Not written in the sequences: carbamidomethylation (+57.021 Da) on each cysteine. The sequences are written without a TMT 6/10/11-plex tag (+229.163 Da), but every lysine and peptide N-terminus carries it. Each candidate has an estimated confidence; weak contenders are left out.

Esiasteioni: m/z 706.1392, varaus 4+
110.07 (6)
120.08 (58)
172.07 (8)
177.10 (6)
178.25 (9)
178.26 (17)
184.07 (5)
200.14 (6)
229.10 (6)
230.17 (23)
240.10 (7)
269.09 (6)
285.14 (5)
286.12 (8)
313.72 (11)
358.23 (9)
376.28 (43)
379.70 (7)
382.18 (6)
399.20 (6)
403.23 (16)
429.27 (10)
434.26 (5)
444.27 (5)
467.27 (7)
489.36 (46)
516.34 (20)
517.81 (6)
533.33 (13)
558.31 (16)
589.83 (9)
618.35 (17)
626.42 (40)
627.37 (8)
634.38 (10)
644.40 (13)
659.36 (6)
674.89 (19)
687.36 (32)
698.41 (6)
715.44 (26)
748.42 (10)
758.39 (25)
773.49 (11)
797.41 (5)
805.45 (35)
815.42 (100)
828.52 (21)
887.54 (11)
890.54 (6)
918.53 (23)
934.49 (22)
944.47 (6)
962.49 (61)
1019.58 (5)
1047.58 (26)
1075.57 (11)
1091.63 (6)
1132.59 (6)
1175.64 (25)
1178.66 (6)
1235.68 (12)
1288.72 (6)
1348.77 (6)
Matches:
1) QAEEAGFLGNNILGSGFNFHLK (0.99)
PTMs: only the fixed ones
Molecular formula: C123[13C]8H199N31[15N]2O36
Intensity explained: 69%
Cleavages seen: 19 of 21
Source protein: NADH dehydrogenase (Quinone) (Dhaf_1397, B8FNS8)
Location: 253-274
Species: Desulfitobacterium hafniense
Assigned peaks:
110.07 (6) [imm H]
120.08 (58) [imm F]
172.07 (8) [int. GN]
177.10 (6) [n/a]
178.25 (9) [n/a]
178.26 (17) [n/a]
184.07 (5) [n/a]
200.14 (6) [n/a]
229.10 (6) [int. NN]
230.17 (23) [intact tag]
240.10 (7) [n/a]
269.09 (6) [n/a]
285.14 (5) [int. FH]
286.12 (8) [int. GNN]
313.72 (11) [y3++]
358.23 (9) [b1+]
376.28 (43) [y1+]
379.70 (7) [n/a]
382.18 (6) [n/a]
399.20 (6) [int. LGNN]
403.23 (16) [n/a]
429.27 (10) [b2+]
434.26 (5) [n/a]
444.27 (5) [y5++]
467.27 (7) [n/a]
489.36 (46) [y2+]
516.34 (20) [n/a]
517.81 (6) [y6++]
533.33 (13) [n/a]
558.31 (16) [b3+]
589.83 (9) [y8++]
618.35 (17) [y9++]
626.42 (40) [y3+]
627.37 (8) [n/a]
634.38 (10) [n/a]
644.40 (13) [n/a]
659.36 (6) [a4+]
674.89 (19) [y10++]
687.36 (32) [b4+]
698.41 (6) [n/a]
715.44 (26) [n/a]
748.42 (10) [n/a]
758.39 (25) [b5+]
773.49 (11) [y4+]
797.41 (5) [b6-H2O+]
805.45 (35) [n/a]
815.42 (100) [b6+]
828.52 (21) [n/a]
887.54 (11) [y5+]
890.54 (6) [n/a]
918.53 (23) [n/a]
934.49 (22) [a7+]
944.47 (6) [b7-H2O+]
962.49 (61) [b7+]
1019.58 (5) [n/a]
1047.58 (26) [a8+]
1075.57 (11) [b8+]
1091.63 (6) [y7+]
1132.59 (6) [b9+]
1175.64 (25) [n/a]
1178.66 (6) [y8+]
1235.68 (12) [y9+]
1288.72 (6) [n/a]
1348.77 (6) [y10+]

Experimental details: Species sampled: Desulfitobacterium hafniense DCB-2. Experimental condition: strain: DCB-2; material: cells; extract: OFF-Gel peptide fraction; fraction: 05. Protein cleavage by trypsin. Run on Orbitrap Fusion Lumos, fragmented with HCD.